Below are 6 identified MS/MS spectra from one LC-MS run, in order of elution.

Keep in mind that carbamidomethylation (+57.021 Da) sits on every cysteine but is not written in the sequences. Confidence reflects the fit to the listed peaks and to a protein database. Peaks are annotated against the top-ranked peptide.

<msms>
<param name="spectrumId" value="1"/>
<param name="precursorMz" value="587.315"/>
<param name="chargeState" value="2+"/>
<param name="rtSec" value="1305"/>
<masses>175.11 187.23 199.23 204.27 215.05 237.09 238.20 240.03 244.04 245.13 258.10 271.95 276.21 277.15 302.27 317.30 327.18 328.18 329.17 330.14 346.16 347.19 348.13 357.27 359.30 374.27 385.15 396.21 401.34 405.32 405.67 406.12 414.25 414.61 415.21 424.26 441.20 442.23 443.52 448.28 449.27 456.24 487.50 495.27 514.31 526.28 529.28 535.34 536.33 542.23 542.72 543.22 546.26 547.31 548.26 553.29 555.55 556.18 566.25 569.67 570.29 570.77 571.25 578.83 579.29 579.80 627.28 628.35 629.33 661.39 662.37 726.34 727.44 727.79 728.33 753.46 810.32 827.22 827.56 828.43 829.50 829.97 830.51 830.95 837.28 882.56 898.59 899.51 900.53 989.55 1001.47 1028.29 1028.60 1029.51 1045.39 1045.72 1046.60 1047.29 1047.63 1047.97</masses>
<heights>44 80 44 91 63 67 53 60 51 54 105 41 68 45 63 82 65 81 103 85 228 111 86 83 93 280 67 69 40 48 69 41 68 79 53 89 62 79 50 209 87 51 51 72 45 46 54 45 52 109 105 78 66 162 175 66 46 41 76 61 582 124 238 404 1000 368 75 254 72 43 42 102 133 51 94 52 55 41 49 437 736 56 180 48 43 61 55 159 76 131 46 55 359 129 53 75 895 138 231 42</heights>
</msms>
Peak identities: [(258.10, "y2-H2O"), (276.21, "y2"), (328.18, "b3-H2O"), (329.17, "b3-NH3 or y3-H2O"), (346.16, "b3"), (347.19, "y3"), (448.28, "y4"), (449.27, "y4 isotope"), (529.28, "y5-H2O"), (547.31, "y5"), (579.29, "p-NH3^2+"), (627.28, "b6"), (726.34, "b7"), (827.56, "b8"), (828.43, "y8"), (898.59, "b9")]
Proposed peptides:
1. KGCPAIVTAEK: firm
Molecular formula: C50H88N14O16S
Monoisotopic mass: 1172.6223 Da
Share of listed intensity explained: 23%
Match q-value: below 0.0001
Source protein: Uncharacterized protein (AB1Y20_001293, A0AB34KC49)
Measured neutral mass: 1172.615 Da

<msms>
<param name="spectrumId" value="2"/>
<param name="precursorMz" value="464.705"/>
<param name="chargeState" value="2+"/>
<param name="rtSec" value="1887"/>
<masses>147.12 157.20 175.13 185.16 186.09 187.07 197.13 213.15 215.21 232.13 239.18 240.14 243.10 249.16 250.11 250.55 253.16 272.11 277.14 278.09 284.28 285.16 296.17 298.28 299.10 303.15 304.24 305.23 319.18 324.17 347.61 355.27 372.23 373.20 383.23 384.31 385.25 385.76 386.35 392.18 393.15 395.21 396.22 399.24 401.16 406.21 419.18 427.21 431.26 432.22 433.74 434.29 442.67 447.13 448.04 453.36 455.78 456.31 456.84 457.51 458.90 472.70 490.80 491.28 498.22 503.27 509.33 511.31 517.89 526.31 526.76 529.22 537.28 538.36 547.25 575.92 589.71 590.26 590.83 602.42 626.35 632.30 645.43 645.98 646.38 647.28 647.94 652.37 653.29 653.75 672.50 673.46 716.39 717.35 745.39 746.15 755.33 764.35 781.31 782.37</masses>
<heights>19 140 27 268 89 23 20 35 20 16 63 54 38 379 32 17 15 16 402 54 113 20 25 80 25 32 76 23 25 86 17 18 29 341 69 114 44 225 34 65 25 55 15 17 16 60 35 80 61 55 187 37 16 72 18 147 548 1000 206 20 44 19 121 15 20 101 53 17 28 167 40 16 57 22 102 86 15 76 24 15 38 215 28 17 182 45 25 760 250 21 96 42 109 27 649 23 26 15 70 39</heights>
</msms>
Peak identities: [(249.16, "a2"), (277.14, "b2"), (392.18, "b3"), (406.21, "y4"), (455.78, "p-H2O^2+"), (537.28, "y5"), (538.36, "y5 isotope"), (652.37, "y6"), (653.29, "y6 isotope"), (781.31, "y7")]
Proposed peptides:
1. FEDMTGTK: good
Molecular formula: C39H61N9O15S
Monoisotopic mass: 927.4008 Da
Share of listed intensity explained: 27%
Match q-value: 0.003
Source protein: RNA helicase (AB1Y20_010752, A0AB34IPE3)
Measured neutral mass: 927.395 Da

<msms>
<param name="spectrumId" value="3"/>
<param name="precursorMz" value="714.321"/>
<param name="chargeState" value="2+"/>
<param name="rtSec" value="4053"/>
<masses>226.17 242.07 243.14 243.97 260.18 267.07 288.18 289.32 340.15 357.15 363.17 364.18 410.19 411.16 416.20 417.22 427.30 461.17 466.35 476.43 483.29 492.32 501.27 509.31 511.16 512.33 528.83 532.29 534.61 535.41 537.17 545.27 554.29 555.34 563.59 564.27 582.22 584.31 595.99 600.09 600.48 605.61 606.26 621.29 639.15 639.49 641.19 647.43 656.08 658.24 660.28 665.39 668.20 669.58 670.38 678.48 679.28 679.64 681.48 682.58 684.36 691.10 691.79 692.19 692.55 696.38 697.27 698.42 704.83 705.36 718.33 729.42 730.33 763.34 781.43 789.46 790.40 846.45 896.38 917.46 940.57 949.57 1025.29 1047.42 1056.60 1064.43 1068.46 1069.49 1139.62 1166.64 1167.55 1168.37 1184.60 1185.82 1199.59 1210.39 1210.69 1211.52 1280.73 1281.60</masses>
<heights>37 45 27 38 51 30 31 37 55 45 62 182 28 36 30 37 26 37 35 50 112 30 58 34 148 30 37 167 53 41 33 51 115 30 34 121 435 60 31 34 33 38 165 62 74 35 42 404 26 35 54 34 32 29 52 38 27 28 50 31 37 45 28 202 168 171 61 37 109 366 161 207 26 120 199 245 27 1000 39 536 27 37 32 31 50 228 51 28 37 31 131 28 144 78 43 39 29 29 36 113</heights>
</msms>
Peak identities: [(289.32, "y3"), (364.18, "b3"), (483.29, "a4"), (511.16, "b4"), (512.33, "b4 isotope"), (532.29, "y5"), (554.29, "a5"), (564.27, "b5-H2O"), (582.22, "b5"), (606.26, "y12^2+"), (621.29, "b6-H2O"), (647.43, "y6"), (705.36, "p-H2O^2+"), (718.33, "y7"), (763.34, "b8-H2O"), (781.43, "b8"), (789.46, "y8"), (790.40, "y8 isotope"), (846.45, "y9"), (896.38, "b9"), (917.46, "y10"), (1064.43, "y11"), (1139.62, "b11"), (1281.60, "b13")]
Proposed peptides:
1. TDFFAGAADENAAK: firm
Molecular formula: C62H90N16O23
Monoisotopic mass: 1426.6365 Da
Share of listed intensity explained: 57%
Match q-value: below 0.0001
Source protein: Nuclear migration protein nudC (AB1Y20_006413, A0AB34J353)
Measured neutral mass: 1426.627 Da

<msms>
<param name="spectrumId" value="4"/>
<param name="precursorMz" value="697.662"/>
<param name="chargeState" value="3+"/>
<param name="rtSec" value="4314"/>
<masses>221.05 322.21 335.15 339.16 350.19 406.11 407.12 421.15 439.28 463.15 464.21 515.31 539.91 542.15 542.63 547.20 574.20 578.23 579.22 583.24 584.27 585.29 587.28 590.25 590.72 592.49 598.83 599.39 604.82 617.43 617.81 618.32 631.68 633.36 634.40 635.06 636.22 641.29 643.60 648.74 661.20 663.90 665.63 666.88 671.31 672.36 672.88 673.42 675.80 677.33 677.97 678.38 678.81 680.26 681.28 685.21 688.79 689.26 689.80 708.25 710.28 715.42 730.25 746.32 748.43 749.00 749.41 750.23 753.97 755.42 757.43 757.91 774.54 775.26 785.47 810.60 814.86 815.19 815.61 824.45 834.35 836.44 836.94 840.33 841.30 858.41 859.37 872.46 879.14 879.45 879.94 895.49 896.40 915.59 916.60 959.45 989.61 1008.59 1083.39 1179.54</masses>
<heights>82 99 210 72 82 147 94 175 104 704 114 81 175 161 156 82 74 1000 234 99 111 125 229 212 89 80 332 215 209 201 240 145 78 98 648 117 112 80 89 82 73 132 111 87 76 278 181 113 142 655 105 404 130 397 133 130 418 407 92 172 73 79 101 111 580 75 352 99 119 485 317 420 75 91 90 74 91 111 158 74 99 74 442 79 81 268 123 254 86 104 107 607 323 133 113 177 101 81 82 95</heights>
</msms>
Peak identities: [(335.15, "y2"), (406.11, "y3"), (463.15, "y4"), (464.21, "y4 isotope"), (578.23, "y5"), (579.22, "y5 isotope"), (598.83, "b10^2+"), (617.43, "y11^2+"), (672.36, "b11^2+"), (677.33, "y6"), (746.32, "y13^2+"), (748.43, "y7"), (757.43, "b13^2+"), (815.19, "b14^2+"), (840.33, "b7-H2O"), (858.41, "b7"), (859.37, "b7 isotope"), (879.14, "b16^2+"), (895.49, "y8"), (896.40, "y8 isotope"), (1008.59, "y9")]
Proposed peptides:
1. QVKDEEEPQLFAVDGACR: firm
Molecular formula: C88H139N25O32S
Monoisotopic mass: 2089.9739 Da
Share of listed intensity explained: 35%
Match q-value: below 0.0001
Source protein: Rieske domain-containing protein (AB1Y20_017551, A0AB34JMI4)
Measured neutral mass: 2089.964 Da

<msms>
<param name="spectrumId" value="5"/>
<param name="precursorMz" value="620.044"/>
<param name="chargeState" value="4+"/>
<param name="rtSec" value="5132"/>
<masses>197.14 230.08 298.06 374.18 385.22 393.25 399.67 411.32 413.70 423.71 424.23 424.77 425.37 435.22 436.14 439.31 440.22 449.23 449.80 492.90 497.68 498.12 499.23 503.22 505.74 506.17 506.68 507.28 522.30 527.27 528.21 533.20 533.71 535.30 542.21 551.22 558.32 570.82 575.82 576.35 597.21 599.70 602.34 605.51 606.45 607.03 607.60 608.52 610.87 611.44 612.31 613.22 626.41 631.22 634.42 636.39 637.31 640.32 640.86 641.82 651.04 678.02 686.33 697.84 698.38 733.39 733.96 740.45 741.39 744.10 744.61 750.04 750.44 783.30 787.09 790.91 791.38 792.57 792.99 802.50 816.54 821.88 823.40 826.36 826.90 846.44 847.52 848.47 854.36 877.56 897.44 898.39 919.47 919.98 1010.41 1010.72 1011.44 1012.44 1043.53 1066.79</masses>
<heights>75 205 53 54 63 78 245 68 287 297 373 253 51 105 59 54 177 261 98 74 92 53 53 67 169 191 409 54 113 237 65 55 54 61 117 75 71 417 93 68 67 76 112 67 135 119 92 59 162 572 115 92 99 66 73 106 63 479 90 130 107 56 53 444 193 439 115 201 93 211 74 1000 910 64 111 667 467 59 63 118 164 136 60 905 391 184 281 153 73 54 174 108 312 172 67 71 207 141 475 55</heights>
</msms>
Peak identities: [(230.08, "b2"), (413.70, "b6^2+"), (449.23, "b7^2+"), (506.68, "b8^2+"), (527.27, "b4"), (528.21, "b4 isotope"), (542.21, "b9^2+"), (575.82, "y10^2+"), (626.41, "y6"), (640.32, "b5 or y11^2+"), (697.84, "y12^2+"), (733.39, "y13^2+"), (740.45, "y7"), (741.39, "y7 isotope"), (750.04, "y19^3+"), (790.91, "y14^2+"), (826.90, "y15^2+"), (877.56, "y8"), (897.44, "b7"), (898.39, "b7 isotope"), (919.47, "y16^2+")]
Proposed peptides:
1. TQCHIWADADECLHNPIAVVK: firm
Molecular formula: C107H165N31O33S2
Monoisotopic mass: 2476.1627 Da
Share of listed intensity explained: 34%
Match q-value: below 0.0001
Source protein: ShKT domain-containing protein (AB1Y20_023137, A0AB34JDI6)
Measured neutral mass: 2476.147 Da

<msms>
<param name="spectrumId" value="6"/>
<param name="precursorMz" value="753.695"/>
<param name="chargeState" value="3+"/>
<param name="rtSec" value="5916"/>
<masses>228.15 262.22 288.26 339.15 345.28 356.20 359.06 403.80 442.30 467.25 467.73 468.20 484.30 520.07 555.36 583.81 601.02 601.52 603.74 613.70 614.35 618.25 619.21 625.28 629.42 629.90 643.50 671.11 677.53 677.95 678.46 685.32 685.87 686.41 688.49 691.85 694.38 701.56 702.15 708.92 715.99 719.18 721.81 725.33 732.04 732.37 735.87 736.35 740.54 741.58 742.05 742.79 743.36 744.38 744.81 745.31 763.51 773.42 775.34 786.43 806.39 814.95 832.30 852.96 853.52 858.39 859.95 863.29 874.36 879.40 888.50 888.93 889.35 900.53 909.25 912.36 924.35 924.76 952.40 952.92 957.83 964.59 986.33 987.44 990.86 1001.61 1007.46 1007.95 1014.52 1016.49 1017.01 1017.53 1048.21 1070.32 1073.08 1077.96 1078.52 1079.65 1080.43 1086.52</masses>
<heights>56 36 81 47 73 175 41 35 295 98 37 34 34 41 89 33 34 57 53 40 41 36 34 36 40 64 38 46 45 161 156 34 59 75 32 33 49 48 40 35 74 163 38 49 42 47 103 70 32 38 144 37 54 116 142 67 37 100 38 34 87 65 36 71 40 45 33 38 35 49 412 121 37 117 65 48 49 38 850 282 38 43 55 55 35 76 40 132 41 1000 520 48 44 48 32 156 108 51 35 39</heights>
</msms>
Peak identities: [(228.15, "b2"), (288.26, "y2"), (356.20, "b3"), (467.25, "b5-NH3"), (484.30, "b5"), (806.39, "y6"), (888.50, "y14^2+"), (952.40, "y16^2+"), (1007.95, "y17-NH3^2+ or y17-H2O^2+"), (1016.49, "y17^2+")]
Proposed peptides:
1. NLQGAFEEGFMTKPEYELR: firm
Molecular formula: C101H151N25O32S
Monoisotopic mass: 2258.0678 Da
Share of listed intensity explained: 32%
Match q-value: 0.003
Source protein: SHOCT domain-containing protein (AB1Y20_003696, A0AB34J5J0)
Measured neutral mass: 2258.063 Da

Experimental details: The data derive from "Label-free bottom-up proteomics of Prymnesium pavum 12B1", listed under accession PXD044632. Sample: Prymnesium parvum. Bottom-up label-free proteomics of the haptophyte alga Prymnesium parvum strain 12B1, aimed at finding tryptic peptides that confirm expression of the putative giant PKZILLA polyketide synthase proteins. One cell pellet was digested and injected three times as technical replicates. Conditions of this sample: strain: 12B1; material: lyophilized cell pellet; extract: tryptic peptides (urea/SDS lysate). Peptides were produced with trypsin as the protease. Data were collected with CID fragmentation on Orbitrap Fusion. MS2 resolution: low (0.5 m/z tolerance).